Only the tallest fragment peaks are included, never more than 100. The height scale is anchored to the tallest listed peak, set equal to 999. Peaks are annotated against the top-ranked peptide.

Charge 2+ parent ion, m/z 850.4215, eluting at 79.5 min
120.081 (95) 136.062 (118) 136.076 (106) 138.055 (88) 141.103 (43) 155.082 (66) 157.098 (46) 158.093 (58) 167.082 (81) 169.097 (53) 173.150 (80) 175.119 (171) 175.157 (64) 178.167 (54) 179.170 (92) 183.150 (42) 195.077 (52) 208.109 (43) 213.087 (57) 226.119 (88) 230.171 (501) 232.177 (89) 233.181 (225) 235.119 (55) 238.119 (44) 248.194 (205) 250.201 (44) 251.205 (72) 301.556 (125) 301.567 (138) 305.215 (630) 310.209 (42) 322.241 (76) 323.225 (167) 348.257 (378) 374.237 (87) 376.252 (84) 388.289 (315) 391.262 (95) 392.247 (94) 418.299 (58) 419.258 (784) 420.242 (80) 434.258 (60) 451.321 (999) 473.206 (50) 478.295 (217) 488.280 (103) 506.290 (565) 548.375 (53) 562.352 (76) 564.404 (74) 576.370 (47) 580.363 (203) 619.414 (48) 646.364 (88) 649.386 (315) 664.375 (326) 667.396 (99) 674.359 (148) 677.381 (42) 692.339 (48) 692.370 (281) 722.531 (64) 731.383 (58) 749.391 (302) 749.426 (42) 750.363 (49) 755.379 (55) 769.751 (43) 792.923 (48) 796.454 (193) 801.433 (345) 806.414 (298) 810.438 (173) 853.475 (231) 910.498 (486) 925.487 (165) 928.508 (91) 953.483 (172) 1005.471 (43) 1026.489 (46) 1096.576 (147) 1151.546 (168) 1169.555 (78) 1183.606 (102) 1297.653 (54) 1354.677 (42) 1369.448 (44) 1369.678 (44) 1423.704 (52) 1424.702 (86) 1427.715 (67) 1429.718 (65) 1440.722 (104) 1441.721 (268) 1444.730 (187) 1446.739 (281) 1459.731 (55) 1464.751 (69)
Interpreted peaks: 451.321 -> y1, 419.258 -> b1, 305.215 -> tag ion, 506.290 -> b2, 910.498 -> y6-H3PO4, 801.433 -> precursor-H3PO4++, 664.375 -> a3, 649.386 -> y3-H3PO4, 749.391 -> b4, 806.414 -> b5, 692.370 -> b3, 853.475 -> y5-H3PO4, 478.295 -> a2, 580.363 -> y2, 796.454 -> y4-H3PO4, 953.483 -> b6, 1151.546 -> b8-H3PO4, 925.487 -> a6, 674.359 -> b3-H2O, 1096.576 -> y7-H3PO4, 488.280 -> b2-H2O, 1183.606 -> y8-H3PO4, 120.081 -> immonium F, 391.262 -> a1, 562.352 -> y2-H2O, 731.383 -> b4-H2O
Peptide call: [+304.2071]-NSWGGFS[+79.9663]EK[+304.2071]
Estimated confidence: very strong, 99%
Modified residues: a TMTpro tag on the N-terminus, phosphorylation on S7 and a TMTpro tag on K9; Elemental formula: C61[13C]14H113N14[15N]4O24P; Theoretical neutral mass: 1698.8264 Da; Intensity explained: 52%; Cleavages seen: 8 of 8; From protein: Atlastin-1 (Atl1, Q8BH66); Position in protein: 9-17; Organism: Mus musculus; Residues the ladder does not order: none

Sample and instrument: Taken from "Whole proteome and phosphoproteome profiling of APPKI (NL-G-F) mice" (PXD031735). Taxon: Mus musculus. The sample: material: brain. Proteolytic enzyme: trypsin. Fragmentation by HCD; spectra measured on Q Exactive HF.